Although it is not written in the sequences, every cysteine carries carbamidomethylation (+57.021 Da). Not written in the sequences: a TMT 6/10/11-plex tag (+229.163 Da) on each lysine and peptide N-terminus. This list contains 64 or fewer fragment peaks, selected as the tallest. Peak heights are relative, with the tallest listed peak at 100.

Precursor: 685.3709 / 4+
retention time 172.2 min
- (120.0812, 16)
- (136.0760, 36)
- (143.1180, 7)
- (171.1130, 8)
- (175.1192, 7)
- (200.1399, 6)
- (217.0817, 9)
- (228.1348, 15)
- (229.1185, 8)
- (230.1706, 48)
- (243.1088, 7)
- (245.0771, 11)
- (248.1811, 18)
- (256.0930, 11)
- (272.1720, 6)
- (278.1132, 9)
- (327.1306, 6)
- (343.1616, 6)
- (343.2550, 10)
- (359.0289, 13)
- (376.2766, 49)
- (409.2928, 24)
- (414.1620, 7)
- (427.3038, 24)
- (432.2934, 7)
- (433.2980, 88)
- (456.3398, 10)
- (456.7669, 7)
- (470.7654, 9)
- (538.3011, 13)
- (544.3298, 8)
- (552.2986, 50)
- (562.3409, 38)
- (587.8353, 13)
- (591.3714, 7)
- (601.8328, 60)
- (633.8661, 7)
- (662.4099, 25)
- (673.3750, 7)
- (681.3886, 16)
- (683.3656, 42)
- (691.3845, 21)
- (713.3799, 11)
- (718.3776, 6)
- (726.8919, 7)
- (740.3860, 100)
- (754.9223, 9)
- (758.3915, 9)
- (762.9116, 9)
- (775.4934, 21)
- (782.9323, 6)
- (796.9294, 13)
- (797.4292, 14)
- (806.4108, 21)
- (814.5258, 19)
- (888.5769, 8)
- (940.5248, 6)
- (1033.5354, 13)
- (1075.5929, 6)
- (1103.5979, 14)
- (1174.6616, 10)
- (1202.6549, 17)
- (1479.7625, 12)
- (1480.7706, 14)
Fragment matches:
376.2766: y1
433.2980: y2
562.3409: y3
691.3845: y4
806.4108: y5
1033.5354: y8
940.5248: b5
470.7654: b5(2+)
1103.5979: b6
552.2986: b6(2+)
1202.6549: b7
601.8328: b7(2+)
683.3656: b8(2+)
1479.7625: b9
740.3860: b9(2+)
796.9294: b10(2+)
544.3298: y3-18
673.3750: y4-18
1075.5929: a6
1174.6616: a7
143.1180: internal IG-28
171.1130: internal IG
200.1399: internal NI-28
217.0817: internal DE-28
228.1348: internal NI
229.1185: internal LD
245.0771: internal DE
278.1132: internal YN
343.1616: internal GGLD
120.0812: Imm-F
136.0760: Imm-Y
230.1706: intact tag
797.4292: b10(2+)+i
1480.7706: b9+i
Sequence: RFFPYYVYNIIGGLDEEGK
Confidence in the match: 99%
PTMs: only the fixed ones
Molecular formula: C125[13C]8H194N26[15N]2O34
Calculated mass: 2737.4521 Da
Precursor mass error: +0.9 ppm
Matched intensity: 70%
Bonds covered: 12 of 18
Residues the ladder does not order: R1-Y5, G12-L14

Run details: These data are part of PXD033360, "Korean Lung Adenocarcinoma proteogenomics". Sample from Homo sapiens. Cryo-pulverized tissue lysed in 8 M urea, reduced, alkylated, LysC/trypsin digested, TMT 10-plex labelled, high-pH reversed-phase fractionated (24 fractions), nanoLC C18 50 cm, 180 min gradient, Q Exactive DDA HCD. enzyme=trypsin. MS/MS on Q Exactive, fragmentation by HCD.